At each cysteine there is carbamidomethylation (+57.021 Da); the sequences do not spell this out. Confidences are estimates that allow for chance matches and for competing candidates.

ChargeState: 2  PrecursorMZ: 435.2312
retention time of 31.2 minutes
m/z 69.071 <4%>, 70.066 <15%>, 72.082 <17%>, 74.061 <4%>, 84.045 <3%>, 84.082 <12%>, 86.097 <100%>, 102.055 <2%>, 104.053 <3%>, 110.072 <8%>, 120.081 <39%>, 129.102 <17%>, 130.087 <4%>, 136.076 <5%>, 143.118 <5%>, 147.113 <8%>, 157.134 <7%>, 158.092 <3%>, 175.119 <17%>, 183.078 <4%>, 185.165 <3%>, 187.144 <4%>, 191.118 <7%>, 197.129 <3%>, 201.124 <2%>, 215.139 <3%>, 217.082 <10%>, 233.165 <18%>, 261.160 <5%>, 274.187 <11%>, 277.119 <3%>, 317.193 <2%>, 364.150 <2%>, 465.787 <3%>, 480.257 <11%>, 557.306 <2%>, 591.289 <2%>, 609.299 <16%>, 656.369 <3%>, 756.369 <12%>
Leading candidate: IFEYAAR
ID confidence: 0.99
Molecular formula: C41H60N10O11
Precursor error: +4.1 ppm
Matched intensity: 60%
Bonds covered: 5 of 6
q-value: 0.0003
Protein's organism: Myxococcus xanthus
Measured neutral mass: 868.448 Da
Order taken from the database: none
Annotation:
86.097  immonium L/I
120.081  immonium F
233.165  a2
175.119  y1
609.299  y5
756.369  y6
480.257  y4
136.076  immonium Y
261.160  b2
84.045  immonium E-H2O
158.092  y1-NH3
277.119  internal FE
364.150  internal EYA
102.055  immonium E
317.193  y3
591.289  y5-H2O

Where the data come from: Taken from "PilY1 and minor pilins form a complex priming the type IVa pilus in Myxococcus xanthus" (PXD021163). Sample: Myxococcus xanthus DK 1622. Conditions of this sample: strain: DK1622 derivative. For digestion, trypsin was used. Acquisition instrument: Q Exactive.